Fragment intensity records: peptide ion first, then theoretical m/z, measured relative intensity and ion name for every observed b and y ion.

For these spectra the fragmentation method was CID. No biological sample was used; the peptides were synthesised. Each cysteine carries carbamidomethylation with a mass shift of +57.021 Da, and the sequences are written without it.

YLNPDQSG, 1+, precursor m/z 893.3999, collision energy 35
291.130/20 [y3]
391.198/70 [b3]
406.157/20 [y4]
503.210/1000 [y5]
603.277/110 [b5]
617.253/470 [y6]
731.336/370 [b6]
818.368/320 [b7]

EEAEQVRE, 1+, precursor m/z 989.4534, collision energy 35
304.162/10 [y2]
330.130/20 [b3]
459.172/10 [b4]
531.289/270 [y4]
587.231/20 [b5]
660.331/50 [y5]
686.299/20 [b6]
731.368/1000 [y6]
842.400/580 [b7]
860.411/940 [y7]

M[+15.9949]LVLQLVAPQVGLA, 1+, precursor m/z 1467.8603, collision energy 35
584.340/420 [y6]
601.338/20 [b5]
655.377/400 [y7]
714.422/60 [b6]
754.446/180 [y8]
813.490/180 [b7]
867.530/230 [y9]
884.527/1000 [b8]
981.580/30 [b9]
995.588/60 [y10]
1108.672/40 [y11]
1109.639/160 [b10]
1207.741/40 [y12]
1208.707/950 [b11]
1265.729/240 [b12]
1378.813/900 [b13]

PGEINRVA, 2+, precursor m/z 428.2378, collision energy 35
155.081/180 [b2]
189.123/30 [y2]
284.124/380 [b3]
334.180/390 [b6++]
345.224/70 [y3]
351.201/270 [y6++]
379.711/30 [y7++]
383.714/1000 [b7++]
397.208/230 [b4]
459.267/490 [y4]
511.251/150 [b5]
572.352/500 [y5]
667.352/60 [b6]
701.394/340 [y6]
758.416/530 [y7]
766.421/20 [b7]

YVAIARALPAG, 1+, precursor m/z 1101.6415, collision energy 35
334.176/140 [b3]
357.213/30 [y4]
447.260/90 [b4]
518.297/270 [b5]
584.352/130 [y6]
655.389/130 [y7]
674.398/1000 [b6]
745.436/390 [b7]
768.473/110 [y8]
839.510/170 [y9]
858.520/680 [b8]
938.578/70 [y10]
955.572/110 [b9]
1026.609/360 [b10]

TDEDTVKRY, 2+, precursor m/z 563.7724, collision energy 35
182.081/350 [y1]
217.082/210 [b2]
333.700/80 [y5++]
338.182/130 [y2]
346.124/30 [b3]
391.214/80 [y6++]
455.735/950 [y7++]
461.151/80 [b4]
466.277/230 [y3]
473.235/1000 [b8++]
513.249/220 [y8++]
661.268/40 [b6]
666.393/250 [y5]
781.420/180 [y6]
910.463/230 [y7]
945.464/480 [b8]

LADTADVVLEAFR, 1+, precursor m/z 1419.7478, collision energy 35
522.267/10 [y4]
635.351/20 [y5]
686.336/20 [b7]
734.420/30 [y6]
785.404/30 [b8]
833.488/740 [y7]
948.515/40 [y8]
1019.552/30 [y9]
1027.531/10 [b10]
1120.600/1000 [y10]
1235.627/130 [y11]
1306.664/20 [y12]

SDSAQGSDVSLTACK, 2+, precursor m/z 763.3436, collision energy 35
290.098/42 [b3]
307.143/113 [y2]
361.135/70 [b4]
378.181/183 [y3]
389.710/14 [y7++]
479.228/324 [y4]
489.194/155 [b5]
546.215/85 [b6]
583.280/113 [y11++]
592.312/197 [y5]
618.798/113 [y12++]
633.247/70 [b7]
662.314/225 [y13++]
679.344/634 [y6]
719.828/127 [y14++]
748.274/141 [b8]
778.413/169 [y7]
847.343/155 [b9]
893.440/282 [y8]
934.375/70 [b10]
980.472/211 [y9]
1037.493/1000 [y10]
1047.459/155 [b11]
1148.507/211 [b12]
1165.552/197 [y11]
1219.544/85 [b13]
1236.589/42 [y12]
1323.621/28 [y13]
1379.574/70 [b14]

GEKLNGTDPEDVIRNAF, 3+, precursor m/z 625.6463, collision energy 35
237.123/10 [y2]
351.166/20 [y3]
408.198/20 [b8++]
428.250/20 [b4]
507.267/130 [y4]
521.246/70 [b10++]
530.775/300 [y9++]
542.293/50 [b5]
578.759/70 [b11++]
588.288/70 [y10++]
599.315/30 [b6]
620.352/70 [y5]
667.323/30 [y12++]
684.836/90 [b13++]
700.362/30 [b7]
719.420/60 [y6]
724.344/30 [y13++]
762.886/150 [b14++]
780.886/10 [y14++]
815.389/170 [b8]
819.908/180 [b15++]
834.447/70 [y7]
844.934/10 [y15++]
855.426/1000 [b16++]
912.442/20 [b9]
1060.542/10 [y9]

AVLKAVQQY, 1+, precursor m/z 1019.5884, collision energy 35
310.140/20 [y2]
412.292/190 [b4]
438.198/40 [y3]
483.329/370 [b5]
537.267/70 [y4]
582.397/1000 [b6]
608.304/70 [y5]
710.456/640 [b7]
736.399/430 [y6]
838.515/1000 [b8]
849.483/470 [y7]

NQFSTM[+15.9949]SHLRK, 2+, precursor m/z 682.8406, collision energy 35
243.109/750 [b2]
303.214/250 [y2]
390.177/500 [b3]
416.298/250 [y3]
553.357/500 [y4]
561.790/1000 [y9++]
578.257/500 [b5]
609.788/1000 [b10++]
625.819/500 [y10++]
640.389/1000 [y5]
888.472/500 [y7]
975.504/1000 [y8]
1062.467/500 [b9]
1122.572/1000 [y9]
1218.568/250 [b10]

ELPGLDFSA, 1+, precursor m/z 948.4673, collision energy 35
510.292/20 [b5]
625.319/10 [b6]
706.341/1000 [y7]
772.388/110 [b7]
859.420/110 [b8]